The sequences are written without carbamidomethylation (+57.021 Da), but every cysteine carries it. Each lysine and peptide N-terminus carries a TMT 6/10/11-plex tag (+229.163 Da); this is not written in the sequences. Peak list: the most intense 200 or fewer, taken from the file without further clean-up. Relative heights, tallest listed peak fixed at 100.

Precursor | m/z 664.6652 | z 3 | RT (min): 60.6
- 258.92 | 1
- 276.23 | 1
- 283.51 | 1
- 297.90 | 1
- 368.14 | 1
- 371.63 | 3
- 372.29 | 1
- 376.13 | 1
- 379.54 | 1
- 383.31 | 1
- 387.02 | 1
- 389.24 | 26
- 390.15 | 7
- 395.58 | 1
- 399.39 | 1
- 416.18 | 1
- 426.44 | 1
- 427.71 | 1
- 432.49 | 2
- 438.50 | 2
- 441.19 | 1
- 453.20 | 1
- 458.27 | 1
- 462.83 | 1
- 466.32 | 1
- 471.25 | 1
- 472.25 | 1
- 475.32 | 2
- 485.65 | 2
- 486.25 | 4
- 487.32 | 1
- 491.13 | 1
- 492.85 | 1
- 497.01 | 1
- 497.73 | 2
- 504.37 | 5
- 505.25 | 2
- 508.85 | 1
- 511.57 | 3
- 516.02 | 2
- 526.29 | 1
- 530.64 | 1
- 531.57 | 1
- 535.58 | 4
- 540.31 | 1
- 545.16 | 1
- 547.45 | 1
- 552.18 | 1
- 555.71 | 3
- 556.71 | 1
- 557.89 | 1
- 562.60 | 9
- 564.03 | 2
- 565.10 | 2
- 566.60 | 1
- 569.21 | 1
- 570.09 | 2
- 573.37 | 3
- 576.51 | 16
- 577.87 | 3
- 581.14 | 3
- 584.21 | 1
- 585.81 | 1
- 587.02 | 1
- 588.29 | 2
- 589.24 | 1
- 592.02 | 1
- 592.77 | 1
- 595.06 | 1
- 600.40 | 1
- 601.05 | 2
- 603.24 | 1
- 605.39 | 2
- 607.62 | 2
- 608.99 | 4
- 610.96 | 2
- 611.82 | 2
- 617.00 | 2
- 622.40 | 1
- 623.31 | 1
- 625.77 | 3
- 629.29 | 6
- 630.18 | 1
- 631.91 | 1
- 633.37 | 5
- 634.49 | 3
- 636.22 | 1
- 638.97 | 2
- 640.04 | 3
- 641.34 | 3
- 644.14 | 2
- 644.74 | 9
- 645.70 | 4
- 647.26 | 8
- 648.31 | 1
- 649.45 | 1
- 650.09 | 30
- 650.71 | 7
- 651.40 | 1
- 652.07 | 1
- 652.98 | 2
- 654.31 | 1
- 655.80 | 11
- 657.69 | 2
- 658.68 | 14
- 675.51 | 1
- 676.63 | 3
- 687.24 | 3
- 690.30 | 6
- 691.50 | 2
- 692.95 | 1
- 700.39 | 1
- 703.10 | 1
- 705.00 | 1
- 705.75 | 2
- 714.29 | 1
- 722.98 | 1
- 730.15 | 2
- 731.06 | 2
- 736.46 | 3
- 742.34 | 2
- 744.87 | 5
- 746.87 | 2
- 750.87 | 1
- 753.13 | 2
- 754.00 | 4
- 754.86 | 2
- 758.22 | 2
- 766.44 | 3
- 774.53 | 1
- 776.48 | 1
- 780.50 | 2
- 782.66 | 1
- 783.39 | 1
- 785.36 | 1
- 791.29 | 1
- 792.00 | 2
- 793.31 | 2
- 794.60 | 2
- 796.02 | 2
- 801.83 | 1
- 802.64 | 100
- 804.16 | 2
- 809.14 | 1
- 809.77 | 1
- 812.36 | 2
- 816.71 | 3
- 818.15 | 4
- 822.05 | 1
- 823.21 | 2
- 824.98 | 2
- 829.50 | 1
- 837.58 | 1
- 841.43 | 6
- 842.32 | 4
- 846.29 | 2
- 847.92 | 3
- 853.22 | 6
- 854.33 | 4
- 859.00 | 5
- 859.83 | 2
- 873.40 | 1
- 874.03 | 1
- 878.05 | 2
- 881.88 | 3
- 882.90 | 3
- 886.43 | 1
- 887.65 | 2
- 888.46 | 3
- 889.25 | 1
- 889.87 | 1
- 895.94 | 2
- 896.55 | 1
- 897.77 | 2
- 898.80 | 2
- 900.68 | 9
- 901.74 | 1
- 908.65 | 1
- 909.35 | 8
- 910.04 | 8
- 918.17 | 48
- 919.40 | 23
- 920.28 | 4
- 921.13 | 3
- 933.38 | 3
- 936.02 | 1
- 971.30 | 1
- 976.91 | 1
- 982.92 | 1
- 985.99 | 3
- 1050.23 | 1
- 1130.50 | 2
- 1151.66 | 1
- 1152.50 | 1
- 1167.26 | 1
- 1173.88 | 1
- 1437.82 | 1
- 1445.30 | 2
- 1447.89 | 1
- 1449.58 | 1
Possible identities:
* GAGAFGYFEVTHDITR and a sodium ion in place of a proton (+21.982 Da), position not fixed by the fragments (confidence 0.90)
Measured neutral mass: 1990.974 Da
Interpreted peaks: {"371.63": "y6²⁺", "389.24": "y3", "390.15": "y3+i", "504.37": "y4", "505.25": "y4+i", "576.51": "b9²⁺", "625.77": "b10²⁺", "633.37": "b5", "634.49": "b5+i", "641.34": "y5", "658.68": "parent-H2O³⁺", "690.30": "b6", "691.50": "b6+i", "754.00": "y12²⁺", "802.64": "b13²⁺", "841.43": "y7", "842.32": "y7+i", "859.00": "b14²⁺", "900.68": "b15-H2O²⁺", "909.35": "b15²⁺"}

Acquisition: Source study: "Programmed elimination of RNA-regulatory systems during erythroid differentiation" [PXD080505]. The study covers Homo sapiens and Mus musculus. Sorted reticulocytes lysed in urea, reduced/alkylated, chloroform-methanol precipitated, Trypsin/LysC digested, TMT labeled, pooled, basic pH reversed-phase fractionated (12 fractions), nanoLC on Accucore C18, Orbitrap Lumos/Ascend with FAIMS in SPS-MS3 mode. Sample details: material: sorted blood reticulocytes; method: TMT multiplexed, SPS-MS3 with FAIMS; fraction: BPRP fraction 08. Cleaved with trypsin. Acquired with CID fragmentation. Expect fragment mass errors of up to 0.5 m/z.